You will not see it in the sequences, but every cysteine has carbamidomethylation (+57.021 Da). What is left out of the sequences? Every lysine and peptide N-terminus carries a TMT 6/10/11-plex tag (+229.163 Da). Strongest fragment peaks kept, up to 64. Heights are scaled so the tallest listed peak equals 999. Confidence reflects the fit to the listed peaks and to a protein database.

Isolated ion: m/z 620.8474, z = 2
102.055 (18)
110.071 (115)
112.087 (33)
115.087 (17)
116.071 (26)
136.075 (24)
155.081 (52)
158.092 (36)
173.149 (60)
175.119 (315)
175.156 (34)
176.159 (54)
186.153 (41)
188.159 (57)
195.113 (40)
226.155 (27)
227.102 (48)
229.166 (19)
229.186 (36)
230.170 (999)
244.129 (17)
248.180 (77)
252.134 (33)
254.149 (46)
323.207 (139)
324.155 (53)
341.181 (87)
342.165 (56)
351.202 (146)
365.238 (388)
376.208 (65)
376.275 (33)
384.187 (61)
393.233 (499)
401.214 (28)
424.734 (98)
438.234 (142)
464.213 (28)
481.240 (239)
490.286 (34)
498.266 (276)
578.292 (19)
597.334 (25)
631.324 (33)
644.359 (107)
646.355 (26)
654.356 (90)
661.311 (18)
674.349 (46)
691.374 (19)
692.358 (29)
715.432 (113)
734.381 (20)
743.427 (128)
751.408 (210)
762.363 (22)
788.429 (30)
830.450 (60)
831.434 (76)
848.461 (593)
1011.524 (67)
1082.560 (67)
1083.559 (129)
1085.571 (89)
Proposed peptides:
* YPPGVPPER (near certain, 99%)
PTMs: only the fixed ones; Molecular formula: C55[13C]4H90N13[15N]O15; Calculated mass: 1239.6815 Da; Mass error: -1.0 ppm; Cleavages seen: 7 of 8; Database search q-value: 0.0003; Protein: Prostaglandin G/H synthase 1 (Ptgs1, P22437); Position in protein: 277-285; Organism: Mus musculus
Fragment matches: 102.06 immonium E, 112.09 immonium R-NH3, 136.08 immonium Y, 155.08 int. PG, 158.09 y1-NH3, 175.12 y1, 195.11 int. PP, 227.10 int. PE, 230.17 cleaved tag, 252.13 int. PPG, 254.15 int. PGV, 324.16 int. PPE, 351.20 int. PPGV, 365.24 a1, 376.21 y7²⁺, 384.19 y3-NH3, 393.23 b1, 401.21 y3, 424.73 y8²⁺, 481.24 y4-NH3, 490.29 b2, 498.27 y4, 597.33 y5, 644.36 b4, 654.36 y6, 715.43 a5, 734.38 y7-NH3, 743.43 b5, 751.41 y7, 830.45 y8-H2O, 831.43 y8-NH3, 848.46 y8

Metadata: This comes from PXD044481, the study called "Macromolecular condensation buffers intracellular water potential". Organism: Mus musculus. Recorded for this sample: material: primary lung fibroblasts; tmt channels: control, hypoosmotic, hyperosmotic, low temperature, high temperature (duplicates) mixed in one run. Proteins were subjected to digestion with trypsin. Data were collected with HCD fragmentation on Q Exactive.